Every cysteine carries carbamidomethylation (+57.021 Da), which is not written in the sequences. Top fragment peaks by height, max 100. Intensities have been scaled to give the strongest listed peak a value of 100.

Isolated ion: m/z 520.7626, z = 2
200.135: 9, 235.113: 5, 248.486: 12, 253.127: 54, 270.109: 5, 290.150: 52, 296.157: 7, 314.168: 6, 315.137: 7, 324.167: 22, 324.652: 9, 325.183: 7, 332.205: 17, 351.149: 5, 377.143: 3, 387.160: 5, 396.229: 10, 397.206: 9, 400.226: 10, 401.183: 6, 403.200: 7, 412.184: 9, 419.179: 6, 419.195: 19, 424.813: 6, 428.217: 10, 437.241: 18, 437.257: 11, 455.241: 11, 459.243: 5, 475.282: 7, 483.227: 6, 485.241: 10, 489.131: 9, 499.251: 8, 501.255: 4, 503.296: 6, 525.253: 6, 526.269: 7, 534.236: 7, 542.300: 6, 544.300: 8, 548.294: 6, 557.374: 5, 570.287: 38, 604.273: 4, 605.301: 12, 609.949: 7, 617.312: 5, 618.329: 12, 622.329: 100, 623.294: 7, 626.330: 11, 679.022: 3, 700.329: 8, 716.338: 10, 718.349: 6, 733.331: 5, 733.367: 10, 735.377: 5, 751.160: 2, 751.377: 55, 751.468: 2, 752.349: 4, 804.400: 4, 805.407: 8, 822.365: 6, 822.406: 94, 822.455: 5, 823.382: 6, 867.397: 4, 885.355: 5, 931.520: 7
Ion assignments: 253.127: y2 +PH; 324.167: y3 +A; 437.257: y4 +L; 622.329: y6 +GQ; 751.377: y7 +E; 822.406: y8 +A; 485.241: y9++ +F; 290.150: b3 +AFA; 419.195: b4 +E; 604.273: b6 +GQ; 605.301: y6-NH3; 733.367: y7-H2O; 804.400: y8-H2O; 403.200: y8-NH3++; 401.183: b4-H2O; 700.329: b7-NH3
Likeliest peptide: AFAEGQLAPH [99%]
Mods: none | Chemical formula: C47H69N13O14 | Bond coverage: 7 of 9 | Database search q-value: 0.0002 | From protein: Acyl-CoA dehydrogenase, short-chain specific (CCNA_01412, A0A0H3C6G8) | Protein positions: 20-29 | Taxon: Caulobacter vibrioides | Observed mass: 1039.511 Da | Residues the ladder does not order: G5-Q6, P9-H10

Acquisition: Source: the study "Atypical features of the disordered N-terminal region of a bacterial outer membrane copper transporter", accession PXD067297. Species: Caulobacter vibrioides NA1000. The sample: strain: NA1000; medium: PYE. The protease used was trypsin. The data come from timsTOF Pro.